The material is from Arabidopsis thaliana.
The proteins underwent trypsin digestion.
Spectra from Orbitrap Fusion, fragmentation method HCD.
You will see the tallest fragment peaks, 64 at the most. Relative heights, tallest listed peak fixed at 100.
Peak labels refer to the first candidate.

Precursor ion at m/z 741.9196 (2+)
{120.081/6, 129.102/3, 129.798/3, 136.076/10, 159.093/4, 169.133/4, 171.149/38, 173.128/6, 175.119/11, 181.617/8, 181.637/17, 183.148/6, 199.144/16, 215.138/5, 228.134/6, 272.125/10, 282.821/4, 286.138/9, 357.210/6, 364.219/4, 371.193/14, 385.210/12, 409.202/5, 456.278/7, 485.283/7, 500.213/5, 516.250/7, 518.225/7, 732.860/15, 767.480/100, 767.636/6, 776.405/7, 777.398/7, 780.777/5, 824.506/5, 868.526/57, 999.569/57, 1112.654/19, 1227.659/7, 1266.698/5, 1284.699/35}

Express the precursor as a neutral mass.
1481.825 Da. Working: subtract the proton mass 1.00728 from the m/z, then multiply by 2.

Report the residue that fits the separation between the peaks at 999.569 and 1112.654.
With a residue mass of 113.084, leucine or isoleucine (L/I) matches the gap of 113.085.

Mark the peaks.
175.12 y1 +R; 767.48 y7; 868.53 y8 +T; 999.57 y9 +M; 1112.65 y10 +L; 1284.70 y12 +GD; 199.14 b2 +VV; 371.19 b4 +GD; 1266.70 y12-H2O; 171.15 a2; 272.13 VGD internal; 286.14 GDL internal; 385.21 VGDL internal

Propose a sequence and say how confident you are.
VVGDLMTPSPLVVR (confidence 0.99)

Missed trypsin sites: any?
No missed cleavages.